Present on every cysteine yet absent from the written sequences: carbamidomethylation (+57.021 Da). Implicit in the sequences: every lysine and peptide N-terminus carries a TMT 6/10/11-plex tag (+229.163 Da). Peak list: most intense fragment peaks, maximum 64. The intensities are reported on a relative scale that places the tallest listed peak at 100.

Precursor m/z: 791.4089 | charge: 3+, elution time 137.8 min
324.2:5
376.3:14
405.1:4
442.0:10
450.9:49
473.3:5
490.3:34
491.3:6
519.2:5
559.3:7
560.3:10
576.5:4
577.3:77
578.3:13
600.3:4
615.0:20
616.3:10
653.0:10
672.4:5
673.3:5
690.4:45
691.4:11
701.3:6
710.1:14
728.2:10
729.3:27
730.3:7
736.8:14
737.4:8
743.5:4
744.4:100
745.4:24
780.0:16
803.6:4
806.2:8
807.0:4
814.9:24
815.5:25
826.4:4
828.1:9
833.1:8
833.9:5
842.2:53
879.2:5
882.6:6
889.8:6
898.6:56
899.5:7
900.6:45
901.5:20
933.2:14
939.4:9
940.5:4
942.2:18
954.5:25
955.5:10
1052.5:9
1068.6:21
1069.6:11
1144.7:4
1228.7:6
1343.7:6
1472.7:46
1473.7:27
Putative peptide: EQEQPLNCDEPILSNK
Conf.: 99%
PTMs: only the fixed ones | Share of listed intensity explained: 80% | Cleavages seen: 12 of 15 | Protein: Phosphatidylethanolamine-binding protein 1 (Pebp1, P31044) | Taxon: Rattus norvegicus | Order not fixed by the main ion series: E1-E3, P5-L6
Marked peaks: 376.3 -> y1; 490.3 -> y2; 577.3 -> y3; 690.4 -> y4; 803.6 -> y5; 900.6 -> y6; 450.9 -> y6^2; 1144.7 -> y8; 653.0 -> y9^2; 710.1 -> y10^2; 814.9 -> y12^2; 879.2 -> y13^2; 616.3 -> b3; 744.4 -> b4; 954.5 -> b6; 1068.6 -> b7; 1228.7 -> b8; 615.0 -> b8^2; 1343.7 -> b9; 1472.7 -> b10; 736.8 -> b10^2; 842.2 -> b12^2; 898.6 -> b13^2; 942.2 -> b14^2; 473.3 -> y2-NH3; 559.3 -> y3-H2O; 560.3 -> y3-NH3; 882.6 -> y6-H2O; 933.2 -> b14-H2O^2; 491.3 -> y2 M+1; 578.3 -> y3 M+1; 691.4 -> y4 M+1; 745.4 -> b4 M+1; 901.5 -> y6 M+1; 955.5 -> b6 M+1; 1069.6 -> b7 M+1; 1473.7 -> b10 M+1

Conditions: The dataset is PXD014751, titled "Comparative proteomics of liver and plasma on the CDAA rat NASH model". The sample was taken from Rattus norvegicus. The sample: strain: Han Wistar (RjHan:WI); time: 12 weeks on diet; diet: CDAA and CSAA animals mixed in one TMT plex. Protein cleavage by trypsin. For these measurements the instrument was Orbitrap Fusion Lumos and fragmentation was done by CID. Low-resolution MS/MS; allow 0.5 m/z on fragment masses.